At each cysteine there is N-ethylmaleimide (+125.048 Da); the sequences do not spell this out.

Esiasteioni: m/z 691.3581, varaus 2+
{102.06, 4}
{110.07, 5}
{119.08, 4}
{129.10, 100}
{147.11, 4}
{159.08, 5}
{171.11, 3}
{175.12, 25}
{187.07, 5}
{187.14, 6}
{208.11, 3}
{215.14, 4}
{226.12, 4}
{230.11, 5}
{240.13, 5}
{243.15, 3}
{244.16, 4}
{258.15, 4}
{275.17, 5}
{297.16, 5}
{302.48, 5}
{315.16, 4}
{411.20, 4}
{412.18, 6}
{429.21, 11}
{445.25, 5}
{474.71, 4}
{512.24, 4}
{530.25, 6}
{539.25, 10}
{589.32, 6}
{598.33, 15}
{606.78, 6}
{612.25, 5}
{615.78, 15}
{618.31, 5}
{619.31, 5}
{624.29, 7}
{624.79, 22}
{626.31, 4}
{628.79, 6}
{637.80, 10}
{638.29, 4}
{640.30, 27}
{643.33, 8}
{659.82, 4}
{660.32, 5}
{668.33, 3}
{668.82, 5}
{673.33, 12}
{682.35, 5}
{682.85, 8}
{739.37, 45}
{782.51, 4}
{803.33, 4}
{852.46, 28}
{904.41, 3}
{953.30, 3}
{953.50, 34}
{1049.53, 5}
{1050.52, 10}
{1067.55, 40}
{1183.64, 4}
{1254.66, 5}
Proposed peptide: GEKNTIVTSYNR
Conf.: 99%
Modified residues: none; Chemical formula: C58H96N18O21; Error: +1.4 ppm; Organism: Rattus norvegicus; Measured neutral mass: 1380.702 Da; Residues the ladder does not order: G1-E2, S9-N11
Interpreted peaks:
{102.06, 4} = immonium E
{110.07, 5} = ?
{119.08, 4} = ?
{129.10, 100} = ?
{147.11, 4} = ?
{159.08, 5} = a2
{171.11, 3} = ?
{175.12, 25} = y1
{187.07, 5} = b2
{187.14, 6} = internal-TI-28
{208.11, 3} = ?
{215.14, 4} = internal-TI
{226.12, 4} = ?
{230.11, 5} = ?
{240.13, 5} = internal-EK-18
{243.15, 3} = internal-KN
{244.16, 4} = ?
{258.15, 4} = internal-EK
{275.17, 5} = ?
{297.16, 5} = b3-18
{302.48, 5} = ?
{315.16, 4} = b3
{411.20, 4} = b4-18
{412.18, 6} = b4-17
{429.21, 11} = b4
{445.25, 5} = ?
{474.71, 4} = ?
{512.24, 4} = b5-18
{530.25, 6} = b5
{539.25, 10} = y4
{589.32, 6} = y10-18^2
{598.33, 15} = y10^2
{606.78, 6} = ?
{612.25, 5} = ?
{615.78, 15} = ?
{618.31, 5} = ?
{619.31, 5} = ?
{624.29, 7} = ?
{624.79, 22} = ?
{626.31, 4} = b6-17
{628.79, 6} = ?
{637.80, 10} = ?
{638.29, 4} = ?
{640.30, 27} = y5
{643.33, 8} = ?
{659.82, 4} = ?
{660.32, 5} = ?
{668.33, 3} = ?
{668.82, 5} = ?
{673.33, 12} = ?
{682.35, 5} = prec-18^2
{682.85, 8} = prec-17^2
{739.37, 45} = y6
{782.51, 4} = ?
{803.33, 4} = ?
{852.46, 28} = y7
{904.41, 3} = ?
{953.30, 3} = ?
{953.50, 34} = y8
{1049.53, 5} = y9-18
{1050.52, 10} = y9-17
{1067.55, 40} = y9
{1183.64, 4} = ?
{1254.66, 5} = ?

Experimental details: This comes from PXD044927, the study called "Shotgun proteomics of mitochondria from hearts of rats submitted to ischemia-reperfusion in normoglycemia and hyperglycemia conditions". Sample species: Rattus norvegicus. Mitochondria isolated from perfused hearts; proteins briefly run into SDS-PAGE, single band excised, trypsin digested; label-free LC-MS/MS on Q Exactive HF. Experimental condition: material: cardiac mitochondria; treatment: ex vivo ischemia-reperfusion; medium: hyperglycemic Krebs-Henseleit buffer. The digest was prepared with trypsin. Tandem mass spectra were obtained on Q Exactive HF.